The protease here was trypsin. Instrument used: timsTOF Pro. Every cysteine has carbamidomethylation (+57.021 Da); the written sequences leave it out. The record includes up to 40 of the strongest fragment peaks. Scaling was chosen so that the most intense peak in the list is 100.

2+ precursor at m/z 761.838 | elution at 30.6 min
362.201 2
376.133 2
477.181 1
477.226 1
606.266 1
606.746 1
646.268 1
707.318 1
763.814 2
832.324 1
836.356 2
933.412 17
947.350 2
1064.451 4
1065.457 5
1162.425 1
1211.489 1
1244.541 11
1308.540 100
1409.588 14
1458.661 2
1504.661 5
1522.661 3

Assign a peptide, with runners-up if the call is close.
ITPM[+15.9949]MPETEDSQK
Probability: 0.98

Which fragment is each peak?
y3 at 362.201; y4 at 477.226; y5 at 606.266; y6 at 707.318; y7 at 836.356; y8 at 933.412; y9 at 1064.451; y10 at 1211.489; y11 at 1308.540; y12 at 1409.588; y11-CH4SO at 1244.541; y11-NH3++ at 646.268; precursor at 1522.661; int. PM[+15.9949]M at 376.133; int. TPM[+15.9949]M at 477.181; y9 13C at 1065.457

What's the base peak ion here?
The m/z 1308.540 peak is y11, meaning the last 11 residues (PMMPETEDSQK), charge 1+.

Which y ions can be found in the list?
y3, y4, y5, y6, y7, y8, y9, y10, y11 and y12.